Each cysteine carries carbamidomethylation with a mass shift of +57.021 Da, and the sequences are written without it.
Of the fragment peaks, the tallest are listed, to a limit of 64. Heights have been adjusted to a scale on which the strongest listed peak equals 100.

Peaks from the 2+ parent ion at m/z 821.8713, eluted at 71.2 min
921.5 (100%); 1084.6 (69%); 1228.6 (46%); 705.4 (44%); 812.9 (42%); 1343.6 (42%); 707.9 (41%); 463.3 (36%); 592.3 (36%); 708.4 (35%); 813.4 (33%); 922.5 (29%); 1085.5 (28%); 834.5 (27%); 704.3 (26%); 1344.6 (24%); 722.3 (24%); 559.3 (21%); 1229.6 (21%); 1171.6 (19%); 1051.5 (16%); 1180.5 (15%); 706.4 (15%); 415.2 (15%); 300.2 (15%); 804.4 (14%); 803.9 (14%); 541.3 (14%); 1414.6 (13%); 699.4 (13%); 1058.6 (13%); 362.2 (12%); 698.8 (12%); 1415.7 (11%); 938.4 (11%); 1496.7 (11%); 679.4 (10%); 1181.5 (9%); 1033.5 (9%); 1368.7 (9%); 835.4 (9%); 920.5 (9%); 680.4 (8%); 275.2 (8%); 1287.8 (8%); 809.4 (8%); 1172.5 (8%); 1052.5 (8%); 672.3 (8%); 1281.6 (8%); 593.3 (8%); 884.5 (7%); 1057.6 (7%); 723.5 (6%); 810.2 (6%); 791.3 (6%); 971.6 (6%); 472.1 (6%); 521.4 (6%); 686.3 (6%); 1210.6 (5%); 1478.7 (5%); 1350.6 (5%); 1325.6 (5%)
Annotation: y3 = 275.2, y4 = 362.2, y5 = 463.3, y6 = 592.3, y7 = 705.4, y8 = 834.5, y9 = 921.5, y10 = 1084.6, y11 = 1171.6, y12 = 1228.6, y13 = 1343.6, y13^2 = 672.3, y14 = 1414.6, y14^2 = 707.9, b3 = 300.2, b4 = 415.2, b5 = 472.1, b6 = 559.3, b7 = 722.3, b8 = 809.4, b9 = 938.4, b10 = 1051.5, b11 = 1180.5, b12 = 1281.6, b13 = 1368.7, b15 = 1496.7, y12-H2O = 1210.6, y13-H2O = 1325.6, y14-H2O^2 = 698.8, b6-H2O = 541.3, b7-H2O = 704.3, b8-H2O = 791.3, b9-H2O = 920.5, b10-H2O = 1033.5, b13-H2O = 1350.6, b15-H2O = 1478.7, precursor-H2O^2 = 812.9, y6 iso1 = 593.3, y7 iso1 = 706.4, b7 iso1 = 723.5, y8 iso1 = 835.4, y9 iso1 = 922.5, b10 iso1 = 1052.5, y10 iso1 = 1085.5, y11 iso1 = 1172.5, b11 iso1 = 1181.5, y12 iso1 = 1229.6, y13 iso1 = 1344.6, y14 iso1 = 1415.7
Putative peptide: DLADGSYSELETSGAK (prob. 99%)
Mods: none; Theoretical neutral mass: 1641.7370 Da; Precursor mass error: -5.4 ppm; Backbone bonds with an ion: 13 of 15; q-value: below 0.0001; Protein's organism: Prymnesium parvum; Stretches of unproven order: D1-L2, G14-A15

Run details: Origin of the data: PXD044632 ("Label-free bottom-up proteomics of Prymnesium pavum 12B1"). This one is from Prymnesium parvum. Recorded for this sample: strain: 12B1; material: lyophilized cell pellet; extract: tryptic peptides (urea/SDS lysate). Digested with trypsin. Instrument used: Orbitrap Fusion. Fragmentation used: CID. MS2 resolution: low (0.5 m/z tolerance).